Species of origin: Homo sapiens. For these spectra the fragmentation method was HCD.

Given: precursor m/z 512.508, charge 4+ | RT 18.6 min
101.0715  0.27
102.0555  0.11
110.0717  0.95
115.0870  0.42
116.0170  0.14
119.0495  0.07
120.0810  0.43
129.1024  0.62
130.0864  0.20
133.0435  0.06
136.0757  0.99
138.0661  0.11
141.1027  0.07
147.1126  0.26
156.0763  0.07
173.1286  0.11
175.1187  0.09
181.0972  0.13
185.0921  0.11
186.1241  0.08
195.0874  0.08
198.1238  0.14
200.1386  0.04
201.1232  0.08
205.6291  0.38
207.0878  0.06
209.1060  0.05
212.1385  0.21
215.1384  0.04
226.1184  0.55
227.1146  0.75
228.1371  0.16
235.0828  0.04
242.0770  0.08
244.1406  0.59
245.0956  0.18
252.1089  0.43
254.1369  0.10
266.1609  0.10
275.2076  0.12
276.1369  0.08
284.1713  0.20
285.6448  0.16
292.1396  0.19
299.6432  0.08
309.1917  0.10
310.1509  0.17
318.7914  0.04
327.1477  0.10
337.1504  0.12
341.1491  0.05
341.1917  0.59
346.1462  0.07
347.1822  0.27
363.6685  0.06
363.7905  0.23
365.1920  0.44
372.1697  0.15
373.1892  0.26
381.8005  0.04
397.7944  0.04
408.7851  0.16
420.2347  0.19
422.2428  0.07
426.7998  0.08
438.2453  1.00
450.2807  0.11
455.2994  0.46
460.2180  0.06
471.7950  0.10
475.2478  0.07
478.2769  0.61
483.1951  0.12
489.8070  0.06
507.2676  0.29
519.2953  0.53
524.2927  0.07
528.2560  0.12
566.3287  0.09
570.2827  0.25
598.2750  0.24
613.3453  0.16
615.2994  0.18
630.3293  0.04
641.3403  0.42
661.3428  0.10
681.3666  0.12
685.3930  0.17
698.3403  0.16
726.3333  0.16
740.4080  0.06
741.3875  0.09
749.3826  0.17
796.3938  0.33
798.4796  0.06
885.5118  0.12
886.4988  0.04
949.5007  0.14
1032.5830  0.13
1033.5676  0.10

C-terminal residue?
K (lysine).

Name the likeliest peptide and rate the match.
SRPPC(+57.02)QPQFSLTEPM(+15.99)KK
Est. probability: 99%

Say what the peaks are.
147.1126 [y1] | 275.2076 [y2] | 422.2428 [y3] | 519.2953 [y4] | 749.3826 [y6] | 949.5007 [y8] | 661.3428 [y11^2+] | 244.1406 [b2] | 341.1917 [b3] | 438.2453 [b4] | 598.2750 [b5] | 299.6432 [b5^2+] | 726.3333 [b6] | 363.6685 [b6^2+] | 129.1024 [y1-18] | 130.0864 [y1-17] | 455.2994 [y4-64] | 630.3293 [y5-18] | 227.1146 [b2-17] | 420.2347 [b4-18] | 570.2827 [a5] | 698.3403 [a6] | 373.1892 [internal-PQF] | 460.2180 [internal-PQFS] | 101.0715 [immonium Q] | 102.0555 [immonium E] | 120.0810 [immonium F] | 133.0435 [immonium C(cam)]

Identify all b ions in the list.
b2, b3, b4, b5 and b6.

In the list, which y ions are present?
y1, y2, y3, y4, y6, y8 and y11.

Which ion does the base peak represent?
The signal at m/z 438.2453 corresponds to b4, namely the first 4 residues (SRPP), charge 1+.

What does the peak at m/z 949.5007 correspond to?
The annotation at m/z 949.5007 is y8, which stands for the last 8 residues (SLTEPMKK), charge 1+.